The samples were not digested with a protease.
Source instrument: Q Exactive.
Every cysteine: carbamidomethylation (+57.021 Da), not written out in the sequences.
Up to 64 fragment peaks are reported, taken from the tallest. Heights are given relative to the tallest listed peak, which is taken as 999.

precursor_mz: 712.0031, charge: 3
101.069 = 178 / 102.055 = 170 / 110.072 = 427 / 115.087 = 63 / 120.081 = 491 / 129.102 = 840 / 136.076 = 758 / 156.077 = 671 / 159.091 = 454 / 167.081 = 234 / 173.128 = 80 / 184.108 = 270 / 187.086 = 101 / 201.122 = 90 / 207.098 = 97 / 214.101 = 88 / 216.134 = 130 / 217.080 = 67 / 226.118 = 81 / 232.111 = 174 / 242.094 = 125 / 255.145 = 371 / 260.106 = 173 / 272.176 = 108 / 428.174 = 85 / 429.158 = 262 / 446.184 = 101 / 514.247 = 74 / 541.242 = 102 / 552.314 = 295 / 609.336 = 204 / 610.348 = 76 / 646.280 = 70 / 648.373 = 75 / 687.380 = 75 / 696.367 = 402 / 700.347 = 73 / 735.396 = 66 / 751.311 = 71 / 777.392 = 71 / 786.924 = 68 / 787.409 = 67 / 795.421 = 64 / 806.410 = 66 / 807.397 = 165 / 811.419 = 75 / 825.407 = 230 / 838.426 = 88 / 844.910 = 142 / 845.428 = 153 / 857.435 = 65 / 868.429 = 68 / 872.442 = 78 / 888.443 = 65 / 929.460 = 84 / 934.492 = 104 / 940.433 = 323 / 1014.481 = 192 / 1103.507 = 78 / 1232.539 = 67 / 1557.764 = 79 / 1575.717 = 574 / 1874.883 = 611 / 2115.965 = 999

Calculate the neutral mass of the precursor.
2132.987 Da, which is the difference m/z − 1.00728 multiplied by 3.

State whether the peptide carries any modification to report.
No, none to report.

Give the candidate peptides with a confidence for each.
#1 QMWISKQEYDESGPSIVH - 0.99

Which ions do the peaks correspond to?
136.076,imm(Y)
156.077,y1
1874.883,y16
1575.717,y14
159.091,imm(W)
110.072,imm(H)
696.367,y7
255.145,y2
940.433,y9
552.314,y5
429.158,b3-NH3
825.407,y8
609.336,y6
101.069,a1
232.111,a2
260.106,b2
102.055,imm(E)
807.397,y8-H2O
844.910,y15++
216.134,int SK
242.094,b2-H2O
446.184,b3
201.122,int IS
428.174,b3-H2O
173.128,int IS-CO
1103.507,y10
1232.539,y11
217.080,int ES

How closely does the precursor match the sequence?
The calculated m/z is 712.0018, so the error is +1.8 ppm.

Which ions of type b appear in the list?
b2 and b3.